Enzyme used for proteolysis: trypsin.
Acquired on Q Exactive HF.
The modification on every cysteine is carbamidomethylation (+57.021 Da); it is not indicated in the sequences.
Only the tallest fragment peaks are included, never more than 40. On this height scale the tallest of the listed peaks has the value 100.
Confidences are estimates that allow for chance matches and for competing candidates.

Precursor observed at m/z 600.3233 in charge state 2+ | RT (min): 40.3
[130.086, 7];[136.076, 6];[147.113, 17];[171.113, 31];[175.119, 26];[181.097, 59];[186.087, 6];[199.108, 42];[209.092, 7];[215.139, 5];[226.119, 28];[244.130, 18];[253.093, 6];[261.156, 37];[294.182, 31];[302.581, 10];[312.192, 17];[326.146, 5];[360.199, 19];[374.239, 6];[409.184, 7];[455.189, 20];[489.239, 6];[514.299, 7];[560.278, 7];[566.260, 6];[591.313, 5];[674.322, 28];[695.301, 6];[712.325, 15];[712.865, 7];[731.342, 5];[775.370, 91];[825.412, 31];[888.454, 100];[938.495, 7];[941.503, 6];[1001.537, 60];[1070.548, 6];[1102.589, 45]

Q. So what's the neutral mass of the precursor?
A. M = (m/z − 1.00728) × 2 = 1198.632 Da.

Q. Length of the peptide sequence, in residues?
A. Residues: 11.

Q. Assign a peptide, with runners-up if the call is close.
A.
1) PTIITNAEGQR	secure

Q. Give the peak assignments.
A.
y8 888.454
y7 775.370
y9 1001.537
b2-H2O 181.097
y10 1102.589
b2 199.108
b3-H2O 294.182
a2 171.113
y6 674.322
y1 175.119
y3 360.199
b3 312.192
y5 560.278
int(NA) 186.087
y4 489.239
int(TI) 215.139
prec-H2O^2 591.313

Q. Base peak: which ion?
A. m/z 888.454, ion y8, the last 8 residues (ITNAEGQR), charge 1+.

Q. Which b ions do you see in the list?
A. b2 and b3.

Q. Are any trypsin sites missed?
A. None present.